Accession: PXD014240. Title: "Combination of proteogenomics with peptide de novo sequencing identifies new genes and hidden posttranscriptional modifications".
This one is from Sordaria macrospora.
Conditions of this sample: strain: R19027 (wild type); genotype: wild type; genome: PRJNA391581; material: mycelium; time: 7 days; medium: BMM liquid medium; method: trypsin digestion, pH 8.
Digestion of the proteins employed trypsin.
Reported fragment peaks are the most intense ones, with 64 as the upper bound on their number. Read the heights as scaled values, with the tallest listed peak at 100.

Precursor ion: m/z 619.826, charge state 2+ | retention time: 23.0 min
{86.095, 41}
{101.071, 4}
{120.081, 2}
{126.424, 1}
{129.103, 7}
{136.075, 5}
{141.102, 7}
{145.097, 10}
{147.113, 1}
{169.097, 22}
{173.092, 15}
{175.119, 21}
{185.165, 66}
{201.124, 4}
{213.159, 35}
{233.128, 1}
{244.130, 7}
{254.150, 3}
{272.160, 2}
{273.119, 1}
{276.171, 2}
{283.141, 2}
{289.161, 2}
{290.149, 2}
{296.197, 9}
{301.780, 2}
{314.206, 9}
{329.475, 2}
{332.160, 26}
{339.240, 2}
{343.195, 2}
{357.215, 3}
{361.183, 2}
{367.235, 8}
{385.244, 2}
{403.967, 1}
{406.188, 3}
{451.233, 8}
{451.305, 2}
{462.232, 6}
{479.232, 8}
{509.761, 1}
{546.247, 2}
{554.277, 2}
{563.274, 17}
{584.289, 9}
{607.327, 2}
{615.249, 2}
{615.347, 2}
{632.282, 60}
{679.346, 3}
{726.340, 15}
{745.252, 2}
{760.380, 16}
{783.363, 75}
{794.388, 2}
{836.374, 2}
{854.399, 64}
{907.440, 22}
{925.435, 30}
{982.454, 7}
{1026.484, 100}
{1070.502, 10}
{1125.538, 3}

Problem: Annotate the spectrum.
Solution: 175.12 y1; 290.15 y2; 361.18 y3; 462.23 y4; 563.27 y5; 726.34 y6; 783.36 y7; 854.40 y8; 925.44 y9; 1026.48 y10; 213.16 b2; 314.21 b3; 385.24 b4; 273.12 y2-NH3; 546.25 y5-NH3; 554.28 y11-H2O^2; 296.20 b3-H2O; 367.24 b4-H2O; 185.17 a2; 145.10 internal TA-CO; 173.09 internal TA; 201.12 internal VT; 244.13 internal TAA; 254.15 internal VTA-H2O; 272.16 internal VTA; 343.20 internal VTAA; 86.10 Imm-L/I; 136.08 Imm-Y

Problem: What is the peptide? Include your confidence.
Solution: IVTAAGYTTADR
Estimated confidence: 0.99
Lower-ranked matches: none in contention

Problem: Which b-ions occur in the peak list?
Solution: b2, b3 and b4.

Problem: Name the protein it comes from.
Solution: IMP-specific 5'-nucleotidase 1 (SMACR_05391, A0A8S8ZNF0), residues 191 to 202.

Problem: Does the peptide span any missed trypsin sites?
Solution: None present.

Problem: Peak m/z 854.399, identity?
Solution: The ion y8 gives the peak at m/z 854.399; it corresponds to the last 8 residues (AGYTTADR), charge 1+.